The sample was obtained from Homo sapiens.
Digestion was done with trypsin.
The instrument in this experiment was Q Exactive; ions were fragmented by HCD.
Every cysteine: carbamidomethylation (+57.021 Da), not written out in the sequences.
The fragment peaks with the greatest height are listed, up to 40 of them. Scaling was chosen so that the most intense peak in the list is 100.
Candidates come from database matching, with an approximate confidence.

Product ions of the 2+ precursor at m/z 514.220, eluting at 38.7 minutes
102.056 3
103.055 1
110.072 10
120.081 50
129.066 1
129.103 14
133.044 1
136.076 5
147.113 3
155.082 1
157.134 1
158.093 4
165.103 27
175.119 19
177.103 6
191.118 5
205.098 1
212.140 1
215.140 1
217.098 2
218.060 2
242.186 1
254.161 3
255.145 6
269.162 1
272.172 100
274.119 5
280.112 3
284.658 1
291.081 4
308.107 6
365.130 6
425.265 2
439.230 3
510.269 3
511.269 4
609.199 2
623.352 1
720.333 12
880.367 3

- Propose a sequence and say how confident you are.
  {"FCGFEDPR": 0.98}

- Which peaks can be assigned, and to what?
  175.119 → y1 +R
272.172 → y2 +P
720.333 → y6
880.367 → y7 +C
308.107 → b2 +FC
365.130 → b3 +G
158.093 → y1-NH3
254.161 → y2-H2O
255.145 → y2-NH3
280.112 → a2
177.103 → internal GF-CO
205.098 → internal GF
218.060 → internal CG
102.056 → imm E
120.081 → imm F
133.044 → imm C(cam)

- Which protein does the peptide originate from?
  Plectin (PLEC, Q15149), residues 4493 to 4500.